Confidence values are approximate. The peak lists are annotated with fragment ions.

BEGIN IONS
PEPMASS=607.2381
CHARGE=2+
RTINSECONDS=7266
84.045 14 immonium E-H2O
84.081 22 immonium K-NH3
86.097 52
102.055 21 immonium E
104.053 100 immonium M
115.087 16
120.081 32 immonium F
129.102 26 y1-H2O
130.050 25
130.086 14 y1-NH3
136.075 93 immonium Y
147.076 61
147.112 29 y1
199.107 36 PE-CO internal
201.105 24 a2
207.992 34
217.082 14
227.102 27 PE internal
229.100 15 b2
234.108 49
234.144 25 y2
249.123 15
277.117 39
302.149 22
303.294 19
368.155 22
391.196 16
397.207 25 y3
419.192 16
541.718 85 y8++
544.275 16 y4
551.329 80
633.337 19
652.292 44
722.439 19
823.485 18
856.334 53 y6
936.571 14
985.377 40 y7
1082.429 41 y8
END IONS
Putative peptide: MPEC[+45.9877]YFYSK, probability 0.99
Modifications: methylthio (MMTS) blocking on C4
Elemental formula: C55H76N10O15S3
Calculated monoisotopic mass: 1212.4654 Da
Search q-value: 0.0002
Source protein: Cleavage and polyadenylation specificity factor subunit 4 (Cpsf4, Q8BQZ5)
Position in protein: 93-101

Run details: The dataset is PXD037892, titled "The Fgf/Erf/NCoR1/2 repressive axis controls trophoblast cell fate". Taxonomy: Mus musculus. Experimental condition: strain: TSGFP trophoblast stem cell line; material: trophoblast stem cells; genotype: Tbl1x-3xFlag overexpression; treatment: PD0325901; dose: 3 µM; extract: anti-FLAG co-immunoprecipitation of nuclear extract, on-bead digest; method: Q Exactive HF. The digestion used trypsin. Precursors were fragmented using HCD.